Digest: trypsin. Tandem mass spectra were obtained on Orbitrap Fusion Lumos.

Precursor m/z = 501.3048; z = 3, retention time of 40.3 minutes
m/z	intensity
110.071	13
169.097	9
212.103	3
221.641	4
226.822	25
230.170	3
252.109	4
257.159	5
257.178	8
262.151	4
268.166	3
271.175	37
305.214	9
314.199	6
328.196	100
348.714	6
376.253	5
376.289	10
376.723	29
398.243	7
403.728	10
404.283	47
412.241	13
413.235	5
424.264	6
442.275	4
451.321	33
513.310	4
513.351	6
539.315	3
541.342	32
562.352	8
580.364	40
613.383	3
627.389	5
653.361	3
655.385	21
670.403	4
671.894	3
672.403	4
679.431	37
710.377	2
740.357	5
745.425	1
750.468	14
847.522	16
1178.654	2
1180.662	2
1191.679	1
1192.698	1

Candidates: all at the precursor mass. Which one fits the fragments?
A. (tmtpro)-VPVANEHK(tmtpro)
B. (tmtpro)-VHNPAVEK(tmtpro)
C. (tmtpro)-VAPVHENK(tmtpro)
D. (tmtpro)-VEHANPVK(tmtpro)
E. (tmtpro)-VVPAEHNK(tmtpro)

(tmtpro)-VHNPAVEK(tmtpro), option B. Count the b and y ions that match: 2 for A, 13 for B, 2 for C, 2 for D and 2 for E.

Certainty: 0.99
Annotated peaks:
110.071 immonium H
169.097 int. PA
212.103 int. NP
252.109 int. HN
268.166 int. PAV
271.175 b2++
305.214 intact tag
328.196 b3++
376.289 a1
376.723 b4++
403.728 b5-NH3++
404.283 b1
412.241 b5++
424.264 y5++
451.321 y1
513.351 a2
541.342 b2
562.352 y2-H2O
580.364 y2
627.389 a3
655.385 b3
679.431 y3
750.468 y4
847.522 y5